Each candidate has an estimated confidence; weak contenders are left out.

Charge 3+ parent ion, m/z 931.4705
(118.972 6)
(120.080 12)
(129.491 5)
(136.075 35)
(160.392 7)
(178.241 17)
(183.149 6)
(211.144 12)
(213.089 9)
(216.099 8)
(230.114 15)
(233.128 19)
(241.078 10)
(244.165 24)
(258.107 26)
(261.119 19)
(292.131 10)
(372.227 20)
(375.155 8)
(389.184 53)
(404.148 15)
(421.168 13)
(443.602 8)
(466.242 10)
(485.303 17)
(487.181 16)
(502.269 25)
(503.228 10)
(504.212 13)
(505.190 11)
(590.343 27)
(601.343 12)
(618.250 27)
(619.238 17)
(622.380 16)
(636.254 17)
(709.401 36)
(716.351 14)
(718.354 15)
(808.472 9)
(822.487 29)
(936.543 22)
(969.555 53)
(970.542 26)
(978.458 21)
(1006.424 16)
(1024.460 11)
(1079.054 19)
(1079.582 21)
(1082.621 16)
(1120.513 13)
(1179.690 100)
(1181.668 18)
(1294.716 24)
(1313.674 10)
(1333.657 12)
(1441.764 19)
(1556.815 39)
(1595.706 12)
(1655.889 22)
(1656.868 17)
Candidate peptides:
#1 QEYTNPYQLVDFDPLFISHLGAPK (very strong, 99%)
Mods: none
Molecular formula: C131H190N30O38
Intensity explained: 62%
Measured neutral mass: 2791.390 Da
Residues whose order the peaks leave open: Q1-E2, T4-N5, P6-L9, S18-H19, G21-A22, P23-K24
Fragment assignments:
(118.972 6) none
(120.080 12) immonium F
(129.491 5) none
(136.075 35) immonium Y
(160.392 7) none
(178.241 17) none
(183.149 6) PL-CO internal
(211.144 12) PL internal
(213.089 9) none
(216.099 8) TN internal
(230.114 15) a2
(233.128 19) none
(241.078 10) b2-NH3
(244.165 24) y2
(258.107 26) b2
(261.119 19) none
(292.131 10) none
(372.227 20) y4
(375.155 8) none
(389.184 53) none
(404.148 15) b3-NH3
(421.168 13) b3
(443.602 8) none
(466.242 10) none
(485.303 17) y5
(487.181 16) none
(502.269 25) none
(503.228 10) none
(504.212 13) b4-H2O
(505.190 11) b4-NH3
(590.343 27) y11++
(601.343 12) none
(618.250 27) b5-H2O
(619.238 17) b5-NH3
(622.380 16) none
(636.254 17) b5
(709.401 36) y7
(716.351 14) none
(718.354 15) none
(808.472 9) none
(822.487 29) y8
(936.543 22) none
(969.555 53) y9
(970.542 26) none
(978.458 21) none
(1006.424 16) b8-H2O
(1024.460 11) none
(1079.054 19) y19++
(1079.582 21) none
(1082.621 16) y10
(1120.513 13) b9-NH3
(1179.690 100) y11
(1181.668 18) none
(1294.716 24) y12
(1313.674 10) none
(1333.657 12) none
(1441.764 19) y13
(1556.815 39) y14
(1595.706 12) b13-H2O
(1655.889 22) y15
(1656.868 17) none

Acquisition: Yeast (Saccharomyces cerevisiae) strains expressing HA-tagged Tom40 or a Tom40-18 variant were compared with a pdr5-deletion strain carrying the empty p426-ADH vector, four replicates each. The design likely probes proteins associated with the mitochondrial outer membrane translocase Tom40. Sample conditions: organism: Saccharomyces cerevisiae. Digest: trypsin. Fragmentation was carried out by HCD.